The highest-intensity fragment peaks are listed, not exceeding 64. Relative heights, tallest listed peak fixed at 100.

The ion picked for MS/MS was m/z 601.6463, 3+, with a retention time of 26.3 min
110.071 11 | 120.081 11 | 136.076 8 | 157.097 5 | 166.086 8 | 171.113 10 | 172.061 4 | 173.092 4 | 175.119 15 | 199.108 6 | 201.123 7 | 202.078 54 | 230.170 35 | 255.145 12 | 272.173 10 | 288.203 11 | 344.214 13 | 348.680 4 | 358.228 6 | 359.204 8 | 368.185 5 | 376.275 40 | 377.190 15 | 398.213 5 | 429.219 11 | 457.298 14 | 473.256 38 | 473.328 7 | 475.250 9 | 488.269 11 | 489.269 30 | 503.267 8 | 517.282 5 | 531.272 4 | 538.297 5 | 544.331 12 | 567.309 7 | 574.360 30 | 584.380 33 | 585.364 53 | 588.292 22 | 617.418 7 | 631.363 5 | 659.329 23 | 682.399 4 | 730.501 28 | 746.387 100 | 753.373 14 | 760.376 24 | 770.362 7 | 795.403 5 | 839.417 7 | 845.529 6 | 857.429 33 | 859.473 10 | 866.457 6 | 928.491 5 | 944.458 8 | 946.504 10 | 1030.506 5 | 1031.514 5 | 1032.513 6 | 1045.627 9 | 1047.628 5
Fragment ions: 175.12 [y1] | 272.17 [y2] | 531.27 [y4] | 588.29 [y5] | 659.33 [y6] | 760.38 [y7] | 857.43 [y8] | 429.22 [y8^2] | 944.46 [y9] | 344.21 [b1] | 457.30 [b2] | 544.33 [b3] | 631.36 [b4] | 746.39 [b5] | 859.47 [b6] | 946.50 [b7] | 255.15 [y2-NH3] | 839.42 [y8-H2O] | 928.49 [b7-H2O] | 230.17 [intact tag]
Match: (+229.16)-NISSDISPTAGQMPR
Certainty: near certain, 99%
Modifications: a TMT 6/10/11-plex tag on the N-terminus; Theoretical neutral mass: 1801.9195 Da; Error: -1.4 ppm; Matched intensity: 40%; Backbone bonds with an ion: 13 of 14; Residues the ladder does not order: Q12-M13

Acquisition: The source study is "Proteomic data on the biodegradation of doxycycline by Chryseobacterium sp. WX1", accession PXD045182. Sample source (organism): Chryseobacterium sp. P567. Proteins were subjected to digestion with trypsin. MS/MS on Orbitrap Exploris 480, fragmentation by HCD.